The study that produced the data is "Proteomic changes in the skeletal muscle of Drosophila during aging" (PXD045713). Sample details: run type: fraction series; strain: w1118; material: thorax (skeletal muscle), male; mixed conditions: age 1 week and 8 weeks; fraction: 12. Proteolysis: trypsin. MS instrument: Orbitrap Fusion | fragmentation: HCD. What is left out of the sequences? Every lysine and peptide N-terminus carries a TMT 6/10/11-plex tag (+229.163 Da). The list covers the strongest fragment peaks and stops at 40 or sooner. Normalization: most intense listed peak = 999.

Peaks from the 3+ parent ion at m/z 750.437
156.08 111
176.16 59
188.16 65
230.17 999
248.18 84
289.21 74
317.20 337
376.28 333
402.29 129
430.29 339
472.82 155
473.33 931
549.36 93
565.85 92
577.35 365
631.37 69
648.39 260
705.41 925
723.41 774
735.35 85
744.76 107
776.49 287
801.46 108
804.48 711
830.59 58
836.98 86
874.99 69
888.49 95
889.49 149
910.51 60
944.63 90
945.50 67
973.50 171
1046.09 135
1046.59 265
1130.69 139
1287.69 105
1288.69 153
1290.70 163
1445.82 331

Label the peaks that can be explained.
376.28: y1, 473.33: y2, 830.59: y3, 944.63: y4, 472.82: y4^2, 1130.69: y6, 565.85: y6^2, 631.37: y7^2, 1445.82: y9, 723.41: y9^2, 801.46: y11^2, 836.98: y12^2, 910.51: y13^2, 317.20: b1, 430.29: b2, 577.35: b3, 648.39: b4, 705.41: b5, 804.48: b6, 289.21: a1, 402.29: a2, 549.36: a3, 776.49: a6, 744.76: parent-17^3, 230.17: tag ion

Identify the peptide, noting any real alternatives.
#1 SLFAGVPSMGENKPK, 99%

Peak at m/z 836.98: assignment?
The peak at m/z 836.98 belongs to y12^2, i.e. the last 12 residues (AGVPSMGENKPK), charge 2+.

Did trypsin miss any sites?
No missed sites.

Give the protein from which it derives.
Surfeit locus protein 4 homolog (Surf4, O18405), residues 141 to 155.

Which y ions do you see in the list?
y1, y2, y3, y4, y6, y7, y9, y11, y12 and y13.